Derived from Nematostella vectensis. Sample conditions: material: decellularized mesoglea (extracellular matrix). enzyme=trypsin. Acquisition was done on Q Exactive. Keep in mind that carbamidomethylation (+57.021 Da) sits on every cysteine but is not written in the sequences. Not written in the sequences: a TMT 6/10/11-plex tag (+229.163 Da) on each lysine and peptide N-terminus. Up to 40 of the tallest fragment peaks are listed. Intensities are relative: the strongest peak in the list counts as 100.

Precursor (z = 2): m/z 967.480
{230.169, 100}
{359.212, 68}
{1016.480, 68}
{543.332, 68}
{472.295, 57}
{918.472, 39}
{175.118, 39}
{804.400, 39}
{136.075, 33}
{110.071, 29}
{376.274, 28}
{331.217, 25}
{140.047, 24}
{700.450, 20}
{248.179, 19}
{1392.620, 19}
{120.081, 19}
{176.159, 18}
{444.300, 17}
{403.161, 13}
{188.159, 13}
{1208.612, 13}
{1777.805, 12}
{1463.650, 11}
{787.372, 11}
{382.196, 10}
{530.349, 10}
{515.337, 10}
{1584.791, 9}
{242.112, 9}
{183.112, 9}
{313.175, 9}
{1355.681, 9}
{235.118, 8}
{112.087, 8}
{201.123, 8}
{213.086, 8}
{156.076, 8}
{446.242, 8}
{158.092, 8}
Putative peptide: ELAPYDPDW(kyn)YYIR
ID confidence: high, 85%
Calculated mass: 1932.9461 Da
Share of listed intensity explained: 65%
Bonds covered: 6 of 12
Protein: 40S ribosomal protein S19 (NEMVEDRAFT_v1g172396, A7SN77)
Residues: 45-57
Species: Nematostella vectensis
Measured neutral mass: 1932.945 Da
Stretches of unproven order: P4-D6, P7-D8, W9-I12
Identified fragments:
immonium R-NH3	112.087
immonium Y	136.075
y1-NH3	158.092
y1	175.118
internal DP	213.086
tag ion	230.169
a1	331.217
b1	359.212
internal PDW(kyn)	403.161
a2	444.300
b2	472.295
a3	515.337
b3	543.332
y5-NH3	787.372
y5	804.400
b6	918.472
y7	1016.480